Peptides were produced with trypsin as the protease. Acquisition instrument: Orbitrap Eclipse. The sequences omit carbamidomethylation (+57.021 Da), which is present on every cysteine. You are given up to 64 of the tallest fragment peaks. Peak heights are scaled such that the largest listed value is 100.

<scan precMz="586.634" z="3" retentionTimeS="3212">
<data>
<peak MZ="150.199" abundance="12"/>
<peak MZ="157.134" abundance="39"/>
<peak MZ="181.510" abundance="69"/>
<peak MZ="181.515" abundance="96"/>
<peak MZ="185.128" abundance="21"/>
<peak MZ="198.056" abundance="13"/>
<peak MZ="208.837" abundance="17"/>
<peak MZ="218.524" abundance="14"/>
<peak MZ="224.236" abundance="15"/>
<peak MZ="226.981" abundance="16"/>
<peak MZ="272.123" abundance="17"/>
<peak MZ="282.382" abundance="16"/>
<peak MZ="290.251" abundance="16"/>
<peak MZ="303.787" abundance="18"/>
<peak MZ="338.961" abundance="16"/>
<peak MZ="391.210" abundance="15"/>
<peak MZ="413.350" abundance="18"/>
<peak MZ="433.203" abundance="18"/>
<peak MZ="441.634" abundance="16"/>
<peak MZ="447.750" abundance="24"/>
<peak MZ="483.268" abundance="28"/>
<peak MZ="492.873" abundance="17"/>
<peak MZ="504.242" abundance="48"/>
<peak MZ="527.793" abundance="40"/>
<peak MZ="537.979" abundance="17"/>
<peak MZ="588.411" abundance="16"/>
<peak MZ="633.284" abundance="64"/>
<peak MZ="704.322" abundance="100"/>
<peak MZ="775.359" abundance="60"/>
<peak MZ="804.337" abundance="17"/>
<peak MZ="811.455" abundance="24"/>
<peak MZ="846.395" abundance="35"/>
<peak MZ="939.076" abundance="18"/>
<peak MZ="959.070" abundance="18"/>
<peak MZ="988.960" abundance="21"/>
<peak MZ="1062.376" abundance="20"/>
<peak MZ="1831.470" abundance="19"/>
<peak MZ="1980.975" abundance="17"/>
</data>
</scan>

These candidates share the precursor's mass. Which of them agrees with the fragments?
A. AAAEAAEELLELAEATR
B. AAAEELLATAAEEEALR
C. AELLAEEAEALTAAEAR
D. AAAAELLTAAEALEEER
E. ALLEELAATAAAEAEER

Choice E, ALLEELAATAAAEAEER. Matched b and y ions by option: 0 for A, 0 for B, 0 for C, 1 for D and 8 for E.

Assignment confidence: 99%
Assignments: 157.134 a2; 185.128 b2; 272.123 internal-AAE; 433.203 y3; 504.242 y4; 633.284 y5; 704.322 y6; 775.359 y7; 811.455 b8; 846.395 y8